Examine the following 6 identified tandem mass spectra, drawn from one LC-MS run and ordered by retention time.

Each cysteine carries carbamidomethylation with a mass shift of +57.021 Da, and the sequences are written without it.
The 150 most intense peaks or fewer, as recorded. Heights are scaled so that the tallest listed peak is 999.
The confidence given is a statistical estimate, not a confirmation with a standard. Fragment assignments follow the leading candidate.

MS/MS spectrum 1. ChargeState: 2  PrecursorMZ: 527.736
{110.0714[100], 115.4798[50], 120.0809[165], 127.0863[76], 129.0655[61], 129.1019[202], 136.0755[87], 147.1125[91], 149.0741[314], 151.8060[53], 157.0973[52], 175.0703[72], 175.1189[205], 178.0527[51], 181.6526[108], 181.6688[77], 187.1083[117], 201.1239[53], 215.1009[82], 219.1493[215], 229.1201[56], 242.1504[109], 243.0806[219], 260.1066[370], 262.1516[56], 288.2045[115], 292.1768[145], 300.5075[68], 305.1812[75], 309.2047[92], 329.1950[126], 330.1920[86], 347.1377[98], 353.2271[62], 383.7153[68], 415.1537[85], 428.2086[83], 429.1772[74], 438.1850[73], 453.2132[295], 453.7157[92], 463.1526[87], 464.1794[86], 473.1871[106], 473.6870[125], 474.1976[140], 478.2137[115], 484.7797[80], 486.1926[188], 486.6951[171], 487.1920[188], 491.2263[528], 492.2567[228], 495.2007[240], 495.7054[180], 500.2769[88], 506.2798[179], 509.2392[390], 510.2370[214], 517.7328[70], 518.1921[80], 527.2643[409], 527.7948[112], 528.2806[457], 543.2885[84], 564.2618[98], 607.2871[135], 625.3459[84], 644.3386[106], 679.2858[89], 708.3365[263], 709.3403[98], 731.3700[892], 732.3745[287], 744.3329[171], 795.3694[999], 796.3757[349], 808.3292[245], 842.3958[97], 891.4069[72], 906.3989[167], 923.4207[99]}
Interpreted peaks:
  175.1189 y1
  288.2045 y2
  492.2567 y4
  607.2871 y5
  708.3365 y6
  795.3694 y7
  923.4207 y8
  260.1066 b2
  347.1377 b3
  543.2885 y5-CH4SO
  644.3386 y6-CH4SO
  731.3700 y7-CH4SO
  906.3989 y8-NH3
  453.2132 y8-H2O(2+)
  243.0806 b2-NH3
  453.7157 y8-H2O(2+) 13C
  709.3403 y6 13C
  732.3745 y7-CH4SO 13C
  796.3757 y7 13C
Likeliest peptide: MQSTDGM[+15.9949]IR [very high]

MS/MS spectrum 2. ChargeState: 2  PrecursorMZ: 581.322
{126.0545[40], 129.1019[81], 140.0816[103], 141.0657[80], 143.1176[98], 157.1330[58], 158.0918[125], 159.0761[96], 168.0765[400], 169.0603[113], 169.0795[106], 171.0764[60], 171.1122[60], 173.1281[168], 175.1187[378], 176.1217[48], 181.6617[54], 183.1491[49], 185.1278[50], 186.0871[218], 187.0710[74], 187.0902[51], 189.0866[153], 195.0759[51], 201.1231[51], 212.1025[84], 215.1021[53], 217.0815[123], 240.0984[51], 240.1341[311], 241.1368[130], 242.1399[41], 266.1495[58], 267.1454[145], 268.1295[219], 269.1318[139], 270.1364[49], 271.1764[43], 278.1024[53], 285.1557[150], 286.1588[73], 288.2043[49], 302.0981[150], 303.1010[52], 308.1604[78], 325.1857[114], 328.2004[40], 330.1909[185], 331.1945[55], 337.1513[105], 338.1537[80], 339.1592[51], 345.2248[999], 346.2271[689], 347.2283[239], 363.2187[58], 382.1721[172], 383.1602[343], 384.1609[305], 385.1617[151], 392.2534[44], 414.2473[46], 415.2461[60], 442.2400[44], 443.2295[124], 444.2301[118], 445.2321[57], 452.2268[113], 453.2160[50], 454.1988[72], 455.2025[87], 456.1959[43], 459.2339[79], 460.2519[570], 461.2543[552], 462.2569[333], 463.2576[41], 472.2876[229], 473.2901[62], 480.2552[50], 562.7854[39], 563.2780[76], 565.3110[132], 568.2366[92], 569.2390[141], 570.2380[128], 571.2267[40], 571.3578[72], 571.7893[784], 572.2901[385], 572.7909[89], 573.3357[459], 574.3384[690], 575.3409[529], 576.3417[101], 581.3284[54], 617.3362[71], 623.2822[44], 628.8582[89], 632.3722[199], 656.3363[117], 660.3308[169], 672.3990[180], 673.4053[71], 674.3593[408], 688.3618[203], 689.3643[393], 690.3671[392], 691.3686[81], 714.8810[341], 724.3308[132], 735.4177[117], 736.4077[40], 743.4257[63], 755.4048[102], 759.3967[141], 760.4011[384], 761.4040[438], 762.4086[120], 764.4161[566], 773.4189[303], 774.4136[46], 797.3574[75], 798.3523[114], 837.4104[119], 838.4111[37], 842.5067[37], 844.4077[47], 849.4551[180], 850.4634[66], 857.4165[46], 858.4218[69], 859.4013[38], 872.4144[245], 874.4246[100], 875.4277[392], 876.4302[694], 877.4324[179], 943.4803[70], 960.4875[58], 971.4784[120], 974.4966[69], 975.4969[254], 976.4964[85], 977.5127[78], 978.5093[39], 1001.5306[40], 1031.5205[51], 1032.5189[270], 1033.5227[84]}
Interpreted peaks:
  175.1187 y1
  452.2268 y3
  565.3110 y4
  735.4177 y6
  849.4551 y7
  977.5127 y8
  185.1278 b2
  158.0918 y1-NH3
  960.4875 y8-NH3
  1031.5205 y9-NH3
  157.1330 a2
  176.1217 y1 13C
  850.4634 y7 13C
  978.5093 y8 13C
Likeliest peptide: LAQNGLIYNR [high]
Probably mixed in: SEVGDRVEVVGGNVATR (3+, m/z 581.97): b2 217.0815, y6 617.3362, y7 674.3593, b8 872.4144, b9 971.4784, y10 1001.5306

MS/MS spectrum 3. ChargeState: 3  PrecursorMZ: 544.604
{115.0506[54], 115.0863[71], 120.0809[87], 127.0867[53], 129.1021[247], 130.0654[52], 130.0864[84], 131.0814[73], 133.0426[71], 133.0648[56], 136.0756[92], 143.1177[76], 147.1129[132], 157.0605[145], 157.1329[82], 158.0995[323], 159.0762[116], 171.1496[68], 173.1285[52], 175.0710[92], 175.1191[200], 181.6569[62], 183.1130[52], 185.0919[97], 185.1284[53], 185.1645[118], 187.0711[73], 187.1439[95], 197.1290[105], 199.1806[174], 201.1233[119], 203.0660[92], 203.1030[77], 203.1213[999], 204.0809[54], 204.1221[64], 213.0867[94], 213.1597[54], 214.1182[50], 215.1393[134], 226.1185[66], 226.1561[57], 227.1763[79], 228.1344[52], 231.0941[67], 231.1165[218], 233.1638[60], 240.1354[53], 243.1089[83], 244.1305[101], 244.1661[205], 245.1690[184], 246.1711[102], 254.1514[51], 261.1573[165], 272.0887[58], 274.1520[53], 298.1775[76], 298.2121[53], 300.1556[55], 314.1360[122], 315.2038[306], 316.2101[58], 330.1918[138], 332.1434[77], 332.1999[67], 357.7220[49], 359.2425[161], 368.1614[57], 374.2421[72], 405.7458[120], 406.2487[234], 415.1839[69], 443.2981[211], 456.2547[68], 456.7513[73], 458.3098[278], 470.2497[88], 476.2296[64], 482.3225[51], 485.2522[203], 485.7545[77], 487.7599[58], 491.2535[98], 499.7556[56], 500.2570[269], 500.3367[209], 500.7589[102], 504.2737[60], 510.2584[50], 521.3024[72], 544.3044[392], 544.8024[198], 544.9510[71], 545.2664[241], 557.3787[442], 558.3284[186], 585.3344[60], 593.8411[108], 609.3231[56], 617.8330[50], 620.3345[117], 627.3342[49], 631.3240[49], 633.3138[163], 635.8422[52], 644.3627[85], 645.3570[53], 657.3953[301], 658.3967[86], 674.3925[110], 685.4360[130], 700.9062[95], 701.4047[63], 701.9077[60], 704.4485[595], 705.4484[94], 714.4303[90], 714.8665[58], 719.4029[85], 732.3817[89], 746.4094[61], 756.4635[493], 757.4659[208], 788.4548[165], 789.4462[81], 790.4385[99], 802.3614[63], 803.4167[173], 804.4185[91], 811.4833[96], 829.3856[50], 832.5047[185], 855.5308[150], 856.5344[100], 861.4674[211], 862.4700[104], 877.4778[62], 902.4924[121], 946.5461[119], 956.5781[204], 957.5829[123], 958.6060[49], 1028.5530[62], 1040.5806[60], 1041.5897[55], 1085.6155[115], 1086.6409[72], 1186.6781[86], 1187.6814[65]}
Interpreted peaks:
  175.1191 y1
  470.2497 y4
  633.3138 y5
  732.3817 y6
  803.4167 y7
  902.4924 y8
  829.3856 b9
  143.1177 a2
  133.0426 imm. C(cam)
  136.0756 imm. Y
  804.4185 y7 13C
Likeliest peptide: GLCAGGDVVAVYHSAR [high]
Probably mixed in: MVLTTETVVVDKPAK (3+, m/z 544.31): y1 147.1129, b2 231.1165, y3 315.2038, y4 443.2981, y5 558.3284, y6 657.3953, y7 756.4635, y8 855.5308, y9 956.5781, y11 1186.6781

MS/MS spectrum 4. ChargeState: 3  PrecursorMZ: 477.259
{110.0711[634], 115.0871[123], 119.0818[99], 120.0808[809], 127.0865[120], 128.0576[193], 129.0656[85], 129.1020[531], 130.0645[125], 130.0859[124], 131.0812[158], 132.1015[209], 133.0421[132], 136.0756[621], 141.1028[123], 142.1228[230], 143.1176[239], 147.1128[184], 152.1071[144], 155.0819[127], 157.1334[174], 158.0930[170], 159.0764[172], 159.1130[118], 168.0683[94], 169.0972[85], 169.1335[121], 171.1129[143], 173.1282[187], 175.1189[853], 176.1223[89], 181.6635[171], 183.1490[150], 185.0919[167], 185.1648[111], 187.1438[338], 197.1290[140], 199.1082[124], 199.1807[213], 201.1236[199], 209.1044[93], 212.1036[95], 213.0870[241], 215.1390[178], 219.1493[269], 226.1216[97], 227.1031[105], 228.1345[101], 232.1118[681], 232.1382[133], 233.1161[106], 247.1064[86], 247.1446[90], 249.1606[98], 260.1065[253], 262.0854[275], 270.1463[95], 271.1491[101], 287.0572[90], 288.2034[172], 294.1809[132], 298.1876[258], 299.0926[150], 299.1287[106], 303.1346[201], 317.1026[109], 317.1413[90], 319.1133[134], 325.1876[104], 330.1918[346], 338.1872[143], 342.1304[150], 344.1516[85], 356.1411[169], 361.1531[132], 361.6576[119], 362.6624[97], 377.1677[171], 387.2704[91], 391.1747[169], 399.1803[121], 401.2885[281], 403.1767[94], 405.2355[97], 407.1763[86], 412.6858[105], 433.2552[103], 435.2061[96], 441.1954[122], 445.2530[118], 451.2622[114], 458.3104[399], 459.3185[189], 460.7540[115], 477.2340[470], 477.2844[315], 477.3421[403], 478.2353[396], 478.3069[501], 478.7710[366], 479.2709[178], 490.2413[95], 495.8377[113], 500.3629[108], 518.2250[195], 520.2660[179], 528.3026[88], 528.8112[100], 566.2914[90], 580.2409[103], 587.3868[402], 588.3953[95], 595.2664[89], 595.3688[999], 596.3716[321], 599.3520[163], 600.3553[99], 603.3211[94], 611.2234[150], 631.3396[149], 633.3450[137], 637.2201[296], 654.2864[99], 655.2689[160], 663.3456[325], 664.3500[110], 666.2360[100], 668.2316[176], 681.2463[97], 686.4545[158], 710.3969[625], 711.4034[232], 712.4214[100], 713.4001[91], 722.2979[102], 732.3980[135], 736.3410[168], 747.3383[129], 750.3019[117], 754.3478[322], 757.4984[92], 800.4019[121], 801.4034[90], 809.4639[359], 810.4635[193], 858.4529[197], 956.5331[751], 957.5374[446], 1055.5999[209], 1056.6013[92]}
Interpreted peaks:
  175.1189 y1
  288.2034 y2
  401.2885 y3
  458.3104 y4
  595.3688 y5
  298.1876 y5(2+)
  710.3969 y6
  809.4639 y7
  405.2355 y7(2+)
  956.5331 y8
  1055.5999 y9
  528.3026 y9(2+)
  215.1390 b2
  158.0930 y1-NH3
  197.1290 b2-H2O
  187.1438 a2
  361.1531 internal TCV
  407.1763 internal CVF
  110.0711 imm. H
  120.0808 imm. F
  133.0421 imm. C(cam)
  176.1223 y1 13C
  596.3716 y5 13C
  711.4034 y6 13C
  810.4635 y7 13C
  957.5374 y8 13C
  1056.6013 y9 13C
Likeliest peptide: LTCVFVDHGLLR [very high]

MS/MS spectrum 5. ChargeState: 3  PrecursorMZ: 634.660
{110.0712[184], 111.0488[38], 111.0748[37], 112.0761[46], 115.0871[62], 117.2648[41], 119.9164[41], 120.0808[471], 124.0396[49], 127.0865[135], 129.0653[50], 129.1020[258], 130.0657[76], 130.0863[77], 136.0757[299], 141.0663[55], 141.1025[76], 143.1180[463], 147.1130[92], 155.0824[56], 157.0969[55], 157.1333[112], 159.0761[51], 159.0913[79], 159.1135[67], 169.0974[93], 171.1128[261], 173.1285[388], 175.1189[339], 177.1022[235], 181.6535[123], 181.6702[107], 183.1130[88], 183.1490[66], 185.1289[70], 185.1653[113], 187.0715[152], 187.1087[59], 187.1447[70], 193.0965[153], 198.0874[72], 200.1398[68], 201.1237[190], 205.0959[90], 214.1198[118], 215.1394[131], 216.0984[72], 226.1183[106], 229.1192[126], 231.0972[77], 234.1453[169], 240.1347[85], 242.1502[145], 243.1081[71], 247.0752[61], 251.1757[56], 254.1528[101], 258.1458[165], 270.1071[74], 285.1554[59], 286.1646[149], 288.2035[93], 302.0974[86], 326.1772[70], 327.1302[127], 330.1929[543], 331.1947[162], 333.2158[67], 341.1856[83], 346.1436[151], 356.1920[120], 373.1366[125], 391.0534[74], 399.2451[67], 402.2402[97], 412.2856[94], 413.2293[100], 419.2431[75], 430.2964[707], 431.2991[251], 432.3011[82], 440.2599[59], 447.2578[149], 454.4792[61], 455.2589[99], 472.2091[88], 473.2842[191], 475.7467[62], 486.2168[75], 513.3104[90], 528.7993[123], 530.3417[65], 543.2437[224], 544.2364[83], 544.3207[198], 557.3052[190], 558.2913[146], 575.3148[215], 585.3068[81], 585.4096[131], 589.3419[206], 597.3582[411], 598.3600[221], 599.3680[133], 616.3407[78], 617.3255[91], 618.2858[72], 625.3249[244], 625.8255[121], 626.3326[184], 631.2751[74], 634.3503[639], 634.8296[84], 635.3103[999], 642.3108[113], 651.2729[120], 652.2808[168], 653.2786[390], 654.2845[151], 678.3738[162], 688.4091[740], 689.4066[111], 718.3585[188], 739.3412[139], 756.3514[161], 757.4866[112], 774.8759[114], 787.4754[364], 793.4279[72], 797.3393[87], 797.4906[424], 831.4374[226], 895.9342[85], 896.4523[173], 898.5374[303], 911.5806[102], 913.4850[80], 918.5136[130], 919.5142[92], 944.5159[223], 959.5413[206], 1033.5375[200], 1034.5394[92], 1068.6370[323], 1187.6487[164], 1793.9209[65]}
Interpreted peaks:
  147.1130 y1
  234.1453 y2
  333.2158 y3
  447.2578 y4
  575.3148 y5
  688.4091 y6
  787.4754 y7
  918.5136 y8
  1033.5375 y9
  171.1128 b2
  242.1502 b3
  543.2437 b6
  642.3108 b7
  756.3514 b8
  129.1020 y1-H2O
  130.0863 y1-NH3
  557.3052 y5-H2O
  558.2913 y5-NH3
  143.1180 a2
  302.0974 internal DAD
  346.1436 internal DMV
  356.1920 internal LQN
  373.1366 internal ADAD
  455.2589 internal VLQN
  689.4066 y6 13C
  919.5142 y8 13C
  1034.5394 y9 13C
Likeliest peptide: AVADADVNIDMVLQNVSK [very high]

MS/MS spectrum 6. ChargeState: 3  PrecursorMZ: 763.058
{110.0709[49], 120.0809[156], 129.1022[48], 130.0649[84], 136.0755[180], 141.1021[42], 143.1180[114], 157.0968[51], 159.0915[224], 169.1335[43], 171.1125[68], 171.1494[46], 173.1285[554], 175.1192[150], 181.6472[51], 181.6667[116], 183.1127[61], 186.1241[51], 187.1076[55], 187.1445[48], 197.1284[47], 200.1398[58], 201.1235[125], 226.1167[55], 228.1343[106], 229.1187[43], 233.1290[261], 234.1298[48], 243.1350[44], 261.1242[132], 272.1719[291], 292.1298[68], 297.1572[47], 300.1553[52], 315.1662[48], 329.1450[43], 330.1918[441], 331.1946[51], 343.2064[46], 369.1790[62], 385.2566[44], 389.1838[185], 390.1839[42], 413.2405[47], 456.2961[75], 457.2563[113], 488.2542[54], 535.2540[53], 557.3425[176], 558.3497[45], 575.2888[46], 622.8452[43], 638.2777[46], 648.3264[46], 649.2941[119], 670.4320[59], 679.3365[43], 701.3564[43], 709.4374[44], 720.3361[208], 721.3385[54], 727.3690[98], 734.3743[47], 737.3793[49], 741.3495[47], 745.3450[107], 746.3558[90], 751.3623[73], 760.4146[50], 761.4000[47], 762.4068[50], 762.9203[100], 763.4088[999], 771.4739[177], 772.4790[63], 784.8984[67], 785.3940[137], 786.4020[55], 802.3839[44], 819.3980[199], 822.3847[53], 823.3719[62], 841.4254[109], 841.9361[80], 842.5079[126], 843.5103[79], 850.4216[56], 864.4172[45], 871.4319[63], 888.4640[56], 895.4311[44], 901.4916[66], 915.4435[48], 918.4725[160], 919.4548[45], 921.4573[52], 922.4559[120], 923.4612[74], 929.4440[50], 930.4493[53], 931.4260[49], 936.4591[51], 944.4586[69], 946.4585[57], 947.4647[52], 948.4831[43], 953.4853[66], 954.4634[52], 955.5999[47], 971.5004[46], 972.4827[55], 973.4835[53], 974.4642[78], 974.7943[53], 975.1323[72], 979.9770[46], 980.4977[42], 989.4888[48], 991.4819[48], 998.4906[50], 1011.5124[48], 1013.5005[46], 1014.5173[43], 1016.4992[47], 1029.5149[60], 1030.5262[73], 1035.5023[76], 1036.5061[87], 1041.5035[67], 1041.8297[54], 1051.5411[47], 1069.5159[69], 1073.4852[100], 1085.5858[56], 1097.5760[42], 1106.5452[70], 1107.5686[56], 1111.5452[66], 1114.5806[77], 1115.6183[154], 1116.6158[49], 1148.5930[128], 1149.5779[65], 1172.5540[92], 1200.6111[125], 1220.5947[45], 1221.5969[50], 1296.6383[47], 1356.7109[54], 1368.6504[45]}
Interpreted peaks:
  175.1192 y1
  272.1719 y2
  385.2566 y3
  456.2961 y4
  557.3425 y5
  670.4320 y6
  771.4739 y7
  842.5079 y8
  955.5999 y9
  1115.6183 y10
  745.3450 b8
  1073.4852 b11
  1172.5540 b12
  413.2405 y8-NH3(2+)
  558.3497 y5 13C
  772.4790 y7 13C
  843.5103 y8 13C
  1116.6158 y10 13C
Likeliest peptide: SGLSADDVAQEVCLATITALPR [very high]

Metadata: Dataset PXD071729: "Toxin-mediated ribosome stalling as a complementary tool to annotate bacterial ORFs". The sample was sourced from Mycobacterium tuberculosis H37Rv. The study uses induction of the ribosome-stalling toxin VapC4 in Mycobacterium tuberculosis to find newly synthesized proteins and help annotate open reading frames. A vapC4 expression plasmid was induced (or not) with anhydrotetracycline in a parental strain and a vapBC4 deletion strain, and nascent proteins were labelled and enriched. For digestion, trypsin was used. Tandem mass spectra were obtained on Orbitrap Eclipse.